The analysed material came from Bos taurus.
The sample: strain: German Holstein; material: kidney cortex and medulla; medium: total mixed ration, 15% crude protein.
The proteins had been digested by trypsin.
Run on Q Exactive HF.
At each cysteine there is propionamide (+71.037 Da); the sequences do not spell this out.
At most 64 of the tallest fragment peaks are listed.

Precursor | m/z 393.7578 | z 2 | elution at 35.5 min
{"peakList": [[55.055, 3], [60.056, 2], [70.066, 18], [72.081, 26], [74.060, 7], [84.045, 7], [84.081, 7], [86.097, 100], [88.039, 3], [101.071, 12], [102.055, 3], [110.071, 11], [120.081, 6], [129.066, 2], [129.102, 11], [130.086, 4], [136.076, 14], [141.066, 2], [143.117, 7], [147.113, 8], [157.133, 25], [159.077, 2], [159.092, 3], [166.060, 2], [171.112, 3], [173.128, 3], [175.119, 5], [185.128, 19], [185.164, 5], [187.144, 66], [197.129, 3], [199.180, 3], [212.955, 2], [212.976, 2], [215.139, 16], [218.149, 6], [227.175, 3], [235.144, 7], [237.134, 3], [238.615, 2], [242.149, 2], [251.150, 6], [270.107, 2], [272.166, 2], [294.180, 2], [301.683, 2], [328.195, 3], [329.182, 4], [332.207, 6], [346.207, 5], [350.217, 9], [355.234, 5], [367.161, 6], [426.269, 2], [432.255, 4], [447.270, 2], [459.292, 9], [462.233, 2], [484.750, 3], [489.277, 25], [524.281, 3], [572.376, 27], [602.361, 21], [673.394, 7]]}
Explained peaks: 147.113 = y1, 218.149 = y2, 346.207 = y3, 459.292 = y4, 572.376 = y5, 215.139 = b2, 129.102 = y1-H2O, 130.086 = y1-NH3, 328.195 = y3-H2O, 329.182 = y3-NH3, 197.129 = b2-H2O, 74.060 = a1, 187.144 = a2, 199.180 = internal LL-CO, 227.175 = internal LL, 242.149 = internal LQ, 426.269 = internal LLQA, 84.045 = immonium Q-NH3, 84.081 = immonium K-NH3, 86.097 = immonium L/I, 101.071 = immonium Q
Call: TLLLQAK (confidence 0.95)
Calculated monoisotopic mass: 785.5011 Da | Mass error: -0.1 ppm | Intensity explained: 52% | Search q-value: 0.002
Apparently also in the isolation window: LAIGSGLR, charge 2, m/z 393.74; its peaks: 175.119 = y1, 185.128 = b2, 355.234 = b4, 432.255 = y4, 489.277 = y5, 602.361 = y6, 673.394 = y7